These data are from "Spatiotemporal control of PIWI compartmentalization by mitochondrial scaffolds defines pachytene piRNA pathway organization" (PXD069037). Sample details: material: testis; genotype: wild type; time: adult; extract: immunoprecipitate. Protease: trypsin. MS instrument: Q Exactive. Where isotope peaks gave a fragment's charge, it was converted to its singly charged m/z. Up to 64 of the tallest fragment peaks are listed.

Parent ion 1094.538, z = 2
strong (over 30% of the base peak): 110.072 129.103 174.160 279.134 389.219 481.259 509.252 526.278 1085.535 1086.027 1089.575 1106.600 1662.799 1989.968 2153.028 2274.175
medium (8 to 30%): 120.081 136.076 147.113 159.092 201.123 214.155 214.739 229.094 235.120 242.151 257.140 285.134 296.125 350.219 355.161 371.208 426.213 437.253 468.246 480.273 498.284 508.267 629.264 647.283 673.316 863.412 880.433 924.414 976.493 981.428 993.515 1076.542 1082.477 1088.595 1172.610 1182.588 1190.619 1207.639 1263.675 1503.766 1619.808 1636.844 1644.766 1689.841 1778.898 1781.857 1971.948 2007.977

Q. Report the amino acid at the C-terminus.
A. It is tyrosine (Y).

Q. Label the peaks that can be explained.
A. 296.13 (y2), 924.41 (y8), 981.43 (y9), 1082.48 (y10), 1662.80 (y15), 242.15 (b2), 389.22 (b3), 526.28 (b4), 880.43 (b7), 993.52 (b8), 1106.60 (b9), 1207.64 (b10), 1636.84 (b14), 1778.90 (b16), 1781.86 (y16-H2O), 371.21 (b3-H2O), 508.27 (b4-H2O), 509.25 (b4-NH3), 863.41 (b7-NH3), 976.49 (b8-NH3), 1088.60 (b9-H2O), 1089.58 (b9-NH3), 1190.62 (b10-NH3), 1619.81 (b14-NH3), 1989.97 (b18-NH3), 214.16 (a2), 498.28 (a4), 1085.54 (prec-H2O++), 1086.03 (prec-NH3++), 229.09 (internal-NN), 235.12 (internal-HP), 257.14 (internal-FH-CO), 285.13 (internal-FH), 355.16 (internal-PEQ), 468.25 (internal-PEQL), 110.07 (immonium H), 120.08 (immonium F), 136.08 (immonium Y)

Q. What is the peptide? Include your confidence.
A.
* QLFHPEQLITGKEDAANNY (confidence 99%)